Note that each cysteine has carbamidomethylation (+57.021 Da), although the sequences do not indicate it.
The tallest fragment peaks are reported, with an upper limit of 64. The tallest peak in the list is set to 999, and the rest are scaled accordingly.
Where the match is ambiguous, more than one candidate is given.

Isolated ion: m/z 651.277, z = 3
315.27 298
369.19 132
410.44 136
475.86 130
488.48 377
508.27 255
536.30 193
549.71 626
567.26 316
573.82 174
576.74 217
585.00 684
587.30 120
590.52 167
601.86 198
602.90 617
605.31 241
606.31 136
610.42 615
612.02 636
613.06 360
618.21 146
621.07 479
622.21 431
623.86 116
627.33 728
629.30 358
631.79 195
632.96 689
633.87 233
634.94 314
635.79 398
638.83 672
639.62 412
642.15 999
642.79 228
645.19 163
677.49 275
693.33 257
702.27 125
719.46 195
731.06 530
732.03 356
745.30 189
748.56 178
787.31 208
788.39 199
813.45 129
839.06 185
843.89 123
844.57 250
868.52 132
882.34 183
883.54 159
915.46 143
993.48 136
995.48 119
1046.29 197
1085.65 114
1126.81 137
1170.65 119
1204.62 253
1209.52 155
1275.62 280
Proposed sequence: EGGGSGGGGGGGSDGSAAQGLM(+15.99)GR
ID confidence: 90%
Molecular formula: C72H118N28O34S
Bond coverage: 5 of 23
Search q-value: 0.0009
Fragment matches:
315.27 298 ?
369.19 132 ?
410.44 136 y8++
475.86 130 ?
488.48 377 ?
508.27 255 ?
536.30 193 ?
549.71 626 ?
567.26 316 b16++
573.82 174 ?
576.74 217 ?
585.00 684 ?
587.30 120 ?
590.52 167 ?
601.86 198 ?
602.90 617 b17++
605.31 241 ?
606.31 136 ?
610.42 615 ?
612.02 636 y13++
613.06 360 ?
618.21 146 ?
621.07 479 ?
622.21 431 ?
623.86 116 ?
627.33 728 ?
629.30 358 b18-H2O++
631.79 195 ?
632.96 689 ?
633.87 233 ?
634.94 314 ?
635.79 398 ?
638.83 672 ?
639.62 412 ?
642.15 999 ?
642.79 228 ?
645.19 163 ?
677.49 275 y6
693.33 257 ?
702.27 125 b19++ or a11
719.46 195 ?
731.06 530 b20++
732.03 356 ?
745.30 189 ?
748.56 178 y7
787.31 208 b12 or b21++
788.39 199 ?
813.45 129 ?
839.06 185 ?
843.89 123 ?
844.57 250 ?
868.52 132 ?
882.34 183 ?
883.54 159 ?
915.46 143 ?
993.48 136 ?
995.48 119 ?
1046.29 197 ?
1085.65 114 ?
1126.81 137 ?
1170.65 119 ?
1204.62 253 b17
1209.52 155 ?
1275.62 280 b18

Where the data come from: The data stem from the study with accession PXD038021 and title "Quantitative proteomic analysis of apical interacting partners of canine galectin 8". Derived from Canis lupus familiaris. Sample details: treatment: GST-galectin 8 pull-down; extract: apical biotinylation and two-step affinity purification. Protease: trypsin. The instrument was LTQ Orbitrap Elite, and the fragmentation method was CID. The fragment scans are low resolution (about ±0.5 m/z).